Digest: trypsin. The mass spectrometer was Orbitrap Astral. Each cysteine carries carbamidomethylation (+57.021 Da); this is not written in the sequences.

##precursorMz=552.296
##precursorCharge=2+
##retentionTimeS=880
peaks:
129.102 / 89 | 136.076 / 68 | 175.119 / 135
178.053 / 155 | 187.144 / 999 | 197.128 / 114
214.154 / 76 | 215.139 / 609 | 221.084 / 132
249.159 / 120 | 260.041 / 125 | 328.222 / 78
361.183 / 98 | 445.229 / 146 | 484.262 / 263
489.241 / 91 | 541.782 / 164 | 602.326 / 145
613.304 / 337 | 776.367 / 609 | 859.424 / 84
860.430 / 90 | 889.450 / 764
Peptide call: TIIYEAHTR
Match confidence: 50%
Also possible: TILYEAHTR - 50%
I/L variants: identical fragment masses.
Assignments (first sequence):
175.119: y1+
484.262: y4+
613.304: y5+
776.367: y6+
889.450: y7+
445.229: y7++
215.139: b2+
328.222: b3+
197.128: b2-H2O+
187.144: a2+
136.076: immonium Y